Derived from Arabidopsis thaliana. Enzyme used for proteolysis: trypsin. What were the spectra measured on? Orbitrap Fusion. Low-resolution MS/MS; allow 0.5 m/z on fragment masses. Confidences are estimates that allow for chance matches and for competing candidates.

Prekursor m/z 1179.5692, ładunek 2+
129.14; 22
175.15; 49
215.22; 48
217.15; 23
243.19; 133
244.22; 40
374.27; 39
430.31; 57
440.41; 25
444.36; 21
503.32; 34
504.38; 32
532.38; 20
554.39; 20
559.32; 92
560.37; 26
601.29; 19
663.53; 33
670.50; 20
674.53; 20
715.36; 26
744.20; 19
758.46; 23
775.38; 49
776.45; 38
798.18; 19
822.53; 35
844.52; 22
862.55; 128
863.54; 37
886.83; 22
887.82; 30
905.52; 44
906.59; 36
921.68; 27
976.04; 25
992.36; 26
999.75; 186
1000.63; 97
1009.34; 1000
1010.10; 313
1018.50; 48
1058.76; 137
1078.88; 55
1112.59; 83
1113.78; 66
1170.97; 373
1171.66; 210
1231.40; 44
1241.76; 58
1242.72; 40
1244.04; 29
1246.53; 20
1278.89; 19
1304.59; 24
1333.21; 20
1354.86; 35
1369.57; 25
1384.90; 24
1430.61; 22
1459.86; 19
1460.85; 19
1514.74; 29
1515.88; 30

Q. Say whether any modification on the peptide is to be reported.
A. Yes. To be listed: carbamidomethylation on C8.

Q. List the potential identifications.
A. ELVPFEEC(cam)LELHSTDEGVVR, probability 99%

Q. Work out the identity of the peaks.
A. 175.15: y1, 215.22: a2, 243.19: b2, 430.31: y4, 559.32: y5, 560.37: y5 isotope, 674.53: y6, 715.36: b6, 775.38: y7, 822.53: y14++, 862.55: y8, 863.54: y8 isotope, 999.75: y9 or y17-H2O++, 1009.34: y17++, 1058.76: y18++, 1112.59: y10, 1113.78: y10 isotope, 1170.97: precursor-H2O++, 1241.76: y11, 1242.72: y11 isotope, 1246.53: b10, 1354.86: y12, 1514.74: y13, 1515.88: y13 isotope

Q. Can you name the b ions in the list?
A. b2, b6 and b10.